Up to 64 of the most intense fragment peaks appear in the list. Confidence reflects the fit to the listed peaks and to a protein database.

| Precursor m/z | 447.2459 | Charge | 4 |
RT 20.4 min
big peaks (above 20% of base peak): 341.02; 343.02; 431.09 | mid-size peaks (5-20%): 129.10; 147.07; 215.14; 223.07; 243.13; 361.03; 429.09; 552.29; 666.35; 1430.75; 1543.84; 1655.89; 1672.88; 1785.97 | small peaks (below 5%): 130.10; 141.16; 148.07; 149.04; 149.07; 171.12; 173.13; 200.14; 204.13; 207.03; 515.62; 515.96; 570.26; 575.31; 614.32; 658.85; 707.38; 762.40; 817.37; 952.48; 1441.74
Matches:
- LEINLKNEEKELEGK (very likely, 90%)
Formula: C77H132N20O28
Calculated monoisotopic mass: 1784.9520 Da
Precursor error: +1.4 ppm
Matched intensity: 18%
Bond coverage: 6 of 14
Fragment matches:
- 1672.88: y14
- 215.14: a2
- 1543.84: y13
- 1785.97: p
- 243.13: b2
- 1430.75: y12
- 204.13: y2
- 575.31: y5
- 658.85: y11++
- 707.38: y12-NH3++

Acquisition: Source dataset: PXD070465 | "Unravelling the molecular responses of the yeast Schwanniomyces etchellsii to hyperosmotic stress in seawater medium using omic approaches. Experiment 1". The sample: organism: Schwanniomyces etchellsii; strain: CECT 11406; material: yeast cells. The peptides come from proteins digested with trypsin. Instrument: TripleTOF 6600+.